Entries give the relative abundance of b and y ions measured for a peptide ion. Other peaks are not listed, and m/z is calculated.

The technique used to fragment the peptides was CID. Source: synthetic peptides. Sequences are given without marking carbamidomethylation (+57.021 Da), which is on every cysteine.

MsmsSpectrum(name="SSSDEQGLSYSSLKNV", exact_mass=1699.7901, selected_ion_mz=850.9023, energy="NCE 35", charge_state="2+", peak_mz=[262.103, 360.224, 377.130, 449.237, 473.308, 506.173, 534.290, 560.340, 598.320, 634.231, 647.372, 662.841, 691.253, 720.354, 735.341, 763.870, 792.363, 804.337, 807.386, 810.436, 891.369, 897.468, 1010.552, 1054.432, 1067.573, 1141.464, 1195.632, 1228.496, 1324.674, 1341.580, 1439.701, 1469.675], RelativeIntensity=[1, 31, 8, 2, 13, 9, 1, 29, 7, 25, 52, 5, 5, 9, 8, 25, 93, 60, 5, 43, 16, 100, 14, 16, 62, 18, 28, 11, 21, 30, 4, 40], ion=["b3", "y3", "b4", "y8++", "y4", "b5", "y10++", "y5", "y11++", "b6", "y6", "y12++", "b7", "y13++", "b14++", "y14++", "b15++", "b8", "y15++", "y7", "b9", "y8", "y9", "b10", "y10", "b11", "y11", "b12", "y12", "b13", "y13", "b14"])

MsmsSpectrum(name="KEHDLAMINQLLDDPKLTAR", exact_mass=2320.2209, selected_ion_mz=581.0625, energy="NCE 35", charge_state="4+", peak_mz=[174.106, 175.119, 198.106, 229.150, 232.122, 246.156, 255.619, 258.145, 267.492, 275.802, 294.695, 312.161, 313.497, 343.221, 343.529, 347.204, 347.680, 351.511, 381.224, 394.197, 395.204, 400.735, 413.200, 431.892, 458.248, 460.288, 461.925, 469.742, 499.619, 507.929, 510.231, 514.790, 526.763, 543.299, 546.271, 566.978, 571.332, 588.383, 590.793, 604.673, 621.321, 623.315, 635.362, 643.015, 647.335, 659.015, 685.436, 692.383, 692.698, 694.352, 716.377, 731.716, 748.925, 761.390, 800.462, 814.445, 818.904, 825.392, 849.964, 867.430, 906.506, 915.489, 931.477, 938.476, 1028.573, 1032.549, 1038.543, 1052.519, 1141.658, 1180.578, 1269.716, 1383.759], RelativeIntensity=[1, 3, 1, 2, 1, 2, 1, 2, 1, 2, 3, 7, 3, 70, 28, 3, 18, 2, 2, 1, 2, 7, 29, 6, 10, 20, 13, 54, 18, 10, 13, 54, 15, 30, 16, 37, 45, 6, 10, 6, 4, 10, 24, 6, 27, 14, 19, 100, 100, 30, 6, 40, 45, 9, 6, 31, 74, 18, 8, 3, 1, 3, 1, 8, 2, 2, 1, 2, 1, 1, 1, 1], ion=["y3++", "y1", "b3++", "y6+++", "b6+++", "y2", "b4++", "b2", "y7+++", "b7+++", "y5++", "b5++", "b8+++", "y6++", "y9+++", "y3", "b6++", "b9+++", "y10+++", "b10+++", "b3", "y7++", "b7++", "b11+++", "y8++", "y4", "y12+++", "b8++", "y13+++", "b13+++", "b4", "y9++", "b9++", "y14+++", "b14+++", "y15+++", "y10++", "y5", "b10++", "y16+++", "b16+++", "b5", "y11++", "y17+++", "b11++", "b17+++", "y6", "y12++", "b18+++", "b6", "b19+++", "y19+++", "y13++", "b13++", "y7", "y14++", "b14++", "b7", "y15++", "b15++", "y16++", "y8", "b16++", "b8", "y9", "y18++", "b18++", "b9", "y10", "b10", "y11", "y12"])

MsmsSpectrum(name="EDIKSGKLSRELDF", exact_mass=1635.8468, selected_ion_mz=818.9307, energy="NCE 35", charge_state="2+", peak_mz=[245.077, 281.113, 358.161, 379.706, 394.197, 440.232, 486.256, 504.280, 523.240, 557.814, 573.288, 576.306, 622.336, 630.309, 640.354, 678.878, 679.341, 696.896, 736.391, 754.409, 758.404, 766.373, 871.488, 879.457, 958.520, 1007.552, 1064.573, 1114.621, 1151.605, 1243.664, 1279.700, 1356.748, 1392.785, 1471.775], RelativeIntensity=[1, 1, 2, 1, 1, 1, 3, 1, 1, 6, 3, 4, 7, 2, 11, 27, 27, 100, 61, 10, 5, 14, 6, 14, 1, 3, 17, 2, 31, 1, 2, 1, 1, 1], ion=["b2", "y2", "b3", "b7++", "y3", "y7++", "b4", "y8++", "y4", "b10++", "b5", "y10++", "b11++", "b6", "y11++", "b12++", "y5", "y12++", "b13++", "y13++", "b7", "y6", "b8", "y7", "b9", "y8", "y9", "b10", "y10", "b11", "y11", "b12", "y12", "b13"])

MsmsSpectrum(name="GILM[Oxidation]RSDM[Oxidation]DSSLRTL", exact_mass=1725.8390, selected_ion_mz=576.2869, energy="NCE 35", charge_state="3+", peak_mz=[171.113, 195.129, 233.150, 251.671, 284.197, 294.170, 295.187, 337.686, 338.703, 389.251, 395.200, 396.217, 431.232, 468.717, 469.734, 502.335, 526.231, 527.248, 569.747, 570.764, 587.333, 589.367, 613.263, 648.814, 669.805, 674.365, 676.399, 722.332, 747.856, 778.874, 789.392, 791.426, 798.379, 835.416, 936.428, 938.461, 1051.455, 1053.488, 1138.487, 1140.520, 1225.519], RelativeIntensity=[1, 1, 1, 1, 2, 1, 1, 1, 1, 6, 2, 1, 2, 7, 6, 18, 12, 11, 3, 1, 2, 24, 9, 12, 4, 3, 12, 36, 9, 100, 8, 11, 6, 1, 1, 2, 1, 1, 1, 1, 1], ion=["b2", "y3++", "y2", "y4++", "b3", "b5++", "y5++", "b6++", "y6++", "y3", "b7++", "y7++", "b4", "b8++", "y8++", "y4", "b9++", "y9++", "b10++", "y10++", "b5", "y5", "b11++", "y11++", "b12++", "b6", "y6", "y12++", "b13++", "y13++", "b7", "y7", "b14++", "y14++", "b8", "y8", "b9", "y9", "b10", "y10", "b11"])

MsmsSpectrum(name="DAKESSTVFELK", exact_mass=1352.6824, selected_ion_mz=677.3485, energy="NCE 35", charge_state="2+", peak_mz=[260.197, 309.640, 315.166, 360.164, 368.716, 389.239, 412.232, 444.209, 483.232, 520.269, 531.241, 536.308, 547.754, 584.316, 604.296, 618.273, 619.835, 635.376, 719.321, 736.424, 818.389, 823.456, 910.488, 965.457, 1039.531, 1094.500, 1167.626, 1207.584], RelativeIntensity=[13, 1, 5, 1, 1, 4, 1, 21, 1, 2, 8, 15, 6, 65, 3, 2, 100, 9, 2, 9, 5, 17, 60, 3, 57, 15, 2, 7], ion=["y2", "b6++", "b3", "b7++", "y6++", "y3", "y7++", "b4", "b9++", "y9++", "b5", "y4", "b10++", "y10++", "b11++", "b6", "y11++", "y5", "b7", "y6", "b8", "y7", "y8", "b9", "y9", "b10", "y10", "b11"])

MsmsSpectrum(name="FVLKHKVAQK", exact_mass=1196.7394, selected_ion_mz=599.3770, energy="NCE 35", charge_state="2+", peak_mz=[247.144, 275.171, 287.190, 313.195, 346.208, 355.719, 360.228, 377.242, 419.767, 426.776, 445.277, 462.295, 476.309, 488.323, 526.324, 573.372, 625.382, 710.431, 753.477, 838.526, 852.545, 923.583, 951.610, 1050.678, 1051.641], RelativeIntensity=[28, 5, 1, 1, 20, 4, 17, 1, 10, 2, 18, 4, 54, 11, 62, 24, 2, 100, 10, 21, 15, 18, 21, 2, 12], ion=["b2", "y2", "y5++", "b5++", "y3", "y6++", "b3", "b6++", "y7++", "b7++", "y4", "b8++", "y8++", "b4", "b9++", "y5", "b5", "y6", "b6", "y7", "b7", "b8", "y8", "y9", "b9"])

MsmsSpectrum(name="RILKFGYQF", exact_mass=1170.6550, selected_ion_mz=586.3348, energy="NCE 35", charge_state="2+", peak_mz=[166.086, 256.189, 270.192, 294.145, 358.234, 383.277, 395.200, 439.766, 457.208, 503.795, 508.284, 511.371, 514.230, 658.440, 661.298, 715.461, 789.393, 878.525, 902.477, 1006.583, 1015.561], RelativeIntensity=[3, 1, 11, 20, 2, 84, 2, 17, 7, 100, 2, 75, 4, 49, 16, 29, 21, 90, 6, 9, 11], ion=["y1", "b4++", "b2", "y2", "b6++", "b3", "y6++", "b7++", "y3", "b8++", "y8++", "b4", "y4", "b5", "y5", "b6", "y6", "b7", "y7", "b8", "y8"])

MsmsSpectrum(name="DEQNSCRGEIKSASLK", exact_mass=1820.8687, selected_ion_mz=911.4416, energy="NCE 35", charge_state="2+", peak_mz=[260.197, 347.229, 373.135, 418.266, 438.263, 474.185, 487.178, 505.298, 538.707, 574.210, 595.249, 633.393, 659.296, 668.356, 702.812, 725.378, 734.241, 738.331, 746.477, 781.847, 789.407, 838.389, 853.928, 875.520, 890.342, 932.541, 947.364, 1076.406, 1088.642, 1189.490, 1248.673, 1317.585, 1335.705, 1404.617, 1449.748, 1475.654, 1562.686, 1675.770], RelativeIntensity=[1, 7, 1, 5, 1, 1, 21, 24, 2, 2, 1, 25, 7, 4, 10, 7, 1, 4, 18, 7, 37, 28, 100, 3, 15, 7, 3, 51, 2, 80, 3, 39, 2, 2, 3, 10, 2, 2], ion=["y2", "y3", "b3", "y4", "y8++", "b8++", "b4", "y5", "b9++", "b5", "b10++", "y6", "b11++", "y12++", "b12++", "y13++", "b6", "b13++", "y7", "b14++", "y14++", "b15++", "y15++", "y8", "b7", "y9", "b8", "b9", "y10", "b10", "y11", "b11", "y12", "b12", "y13", "b13", "b14", "b15"])

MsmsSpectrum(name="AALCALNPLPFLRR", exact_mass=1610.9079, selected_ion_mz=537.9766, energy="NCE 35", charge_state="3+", peak_mz=[166.114, 175.119, 222.656, 256.166, 296.190, 331.220, 344.716, 401.258, 416.196, 444.304, 449.785, 487.233, 506.806, 563.348, 591.373, 598.867, 600.317, 688.425, 714.360, 719.405, 735.424, 770.943, 801.509, 811.413, 898.562, 924.497], RelativeIntensity=[1, 1, 1, 8, 1, 1, 2, 1, 7, 1, 6, 8, 12, 32, 1, 100, 7, 1, 2, 1, 55, 1, 1, 1, 1, 1], ion=["y2++", "y1", "y3++", "b3", "y4++", "y2", "y5++", "y6++", "b4", "y3", "y7++", "b5", "y8++", "y9++", "y4", "y10++", "b6", "y5", "b7", "b13++", "y12++", "y13++", "y6", "b8", "y7", "b9"])

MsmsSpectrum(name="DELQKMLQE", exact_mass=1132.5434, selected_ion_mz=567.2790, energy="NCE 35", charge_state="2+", peak_mz=[245.077, 276.119, 358.161, 373.181, 389.203, 429.723, 445.244, 486.219, 493.752, 509.766, 520.244, 614.314, 648.339, 745.355, 776.397, 858.439, 889.481, 986.498, 1018.524], RelativeIntensity=[8, 7, 1, 3, 7, 4, 11, 5, 44, 100, 3, 1, 3, 6, 8, 25, 18, 16, 1], ion=["b2", "y2", "b3", "b6++", "y3", "b7++", "y7++", "b4", "b8++", "y8++", "y4", "b5", "y5", "b6", "y6", "b7", "y7", "b8", "y8"])

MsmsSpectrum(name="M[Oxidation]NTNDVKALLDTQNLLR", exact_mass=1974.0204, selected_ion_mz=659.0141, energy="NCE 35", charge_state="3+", peak_mz=[201.147, 258.169, 262.086, 288.203, 322.198, 363.133, 401.287, 410.187, 430.235, 445.705, 477.176, 486.777, 502.247, 515.330, 543.319, 578.838, 592.203, 616.303, 643.389, 666.827, 691.272, 692.420, 744.436, 749.933, 787.878, 806.954, 819.367, 844.420, 857.478, 859.463, 890.404, 900.962, 914.500, 972.547, 1003.488, 1085.631, 1116.572, 1156.668, 1231.599, 1284.763, 1332.646, 1383.832], RelativeIntensity=[2, 2, 22, 16, 2, 9, 12, 14, 12, 13, 5, 17, 13, 40, 11, 11, 26, 54, 60, 3, 25, 58, 50, 16, 6, 61, 14, 32, 66, 100, 16, 13, 23, 53, 17, 7, 5, 4, 2, 1, 1, 1], ion=["y3++", "y4++", "b2", "y2", "y5++", "b3", "y3", "b7++", "y7++", "b8++", "b4", "y8++", "b9++", "y4", "y9++", "y10++", "b5", "b11++", "y5", "b12++", "b6", "y12++", "y6", "y13++", "b14++", "y14++", "b7", "b15++", "y15++", "y7", "b8", "b16++", "y16++", "y8", "b9", "y9", "b10", "y10", "b11", "y11", "b12", "y12"])

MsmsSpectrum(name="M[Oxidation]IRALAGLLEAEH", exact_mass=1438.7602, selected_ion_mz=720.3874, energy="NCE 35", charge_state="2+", peak_mz=[261.127, 285.119, 336.697, 356.156, 356.187, 365.207, 417.228, 420.217, 421.749, 478.292, 485.199, 488.265, 512.277, 542.813, 578.331, 590.328, 598.283, 601.349, 642.853, 646.870, 672.386, 711.367, 729.408, 768.389, 839.426, 842.492, 952.510, 955.576, 1023.547, 1084.618, 1155.655, 1179.648, 1284.698, 1292.732], RelativeIntensity=[1, 6, 1, 14, 14, 1, 3, 1, 9, 11, 11, 3, 1, 8, 6, 3, 14, 5, 5, 3, 13, 45, 5, 10, 7, 31, 3, 27, 5, 35, 30, 1, 100, 1], ion=["b2", "y2", "b6++", "y3", "y6++", "b7++", "b3", "y8++", "b8++", "b9++", "y4", "b4", "y10++", "b10++", "b11++", "y11++", "y5", "b5", "b12++", "y12++", "b6", "y6", "b7", "y7", "y8", "b8", "y9", "b9", "y10", "b10", "b11", "y11", "b12", "y12"])